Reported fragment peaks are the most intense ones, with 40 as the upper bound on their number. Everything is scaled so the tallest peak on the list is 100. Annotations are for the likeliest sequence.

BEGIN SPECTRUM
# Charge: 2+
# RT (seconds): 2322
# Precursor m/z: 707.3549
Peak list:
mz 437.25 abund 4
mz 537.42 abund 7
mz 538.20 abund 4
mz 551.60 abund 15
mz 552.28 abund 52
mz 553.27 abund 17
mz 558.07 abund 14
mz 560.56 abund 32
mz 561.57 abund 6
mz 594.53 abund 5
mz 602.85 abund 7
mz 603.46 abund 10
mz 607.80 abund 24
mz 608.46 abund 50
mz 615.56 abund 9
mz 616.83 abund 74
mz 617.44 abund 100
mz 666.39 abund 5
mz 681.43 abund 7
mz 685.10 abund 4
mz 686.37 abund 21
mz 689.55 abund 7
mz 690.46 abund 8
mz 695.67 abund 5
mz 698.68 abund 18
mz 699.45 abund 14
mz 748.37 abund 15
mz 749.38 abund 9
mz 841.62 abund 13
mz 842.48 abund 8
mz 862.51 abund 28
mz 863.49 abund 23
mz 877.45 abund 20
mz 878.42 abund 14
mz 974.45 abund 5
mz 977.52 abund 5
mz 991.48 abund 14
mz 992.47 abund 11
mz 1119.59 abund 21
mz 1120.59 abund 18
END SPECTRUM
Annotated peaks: 537.42 y4 | 666.39 y5 | 862.51 y7 | 977.52 y8 | 558.07 y9²⁺ | 615.56 y10²⁺ | 437.25 b4 | 552.28 b5 | 748.37 b7 | 877.45 b8 | 991.48 b9 | 1119.59 b10 | 560.56 b10²⁺ | 616.83 b11²⁺ | 974.45 b9-NH3 | 698.68 p-H2O²⁺ | 553.27 b5 isotope | 878.42 b8 isotope | 992.47 b9 isotope | 1120.59 b10 isotope
Best match: ALDHDPVENKIY
Confidence: almost certain
Alternatives: none in contention
Chemical formula: C63H96N16O21
Calculated mass: 1412.6936 Da
Explained intensity: 53%
Source protein: Pro-epidermal growth factor (EGF, P01133)
Residues: 516-527
Protein's organism: Homo sapiens
Precursor neutral mass: 1412.695 Da
Residues whose order the peaks leave open: A1-L2, P6-V7

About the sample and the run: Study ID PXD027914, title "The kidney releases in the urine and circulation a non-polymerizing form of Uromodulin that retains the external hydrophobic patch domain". Species: Homo sapiens. The sample was digested using chymotrypsin. Fragment ions were generated by CID. Fragment masses are of low resolution, good to about 0.5 m/z.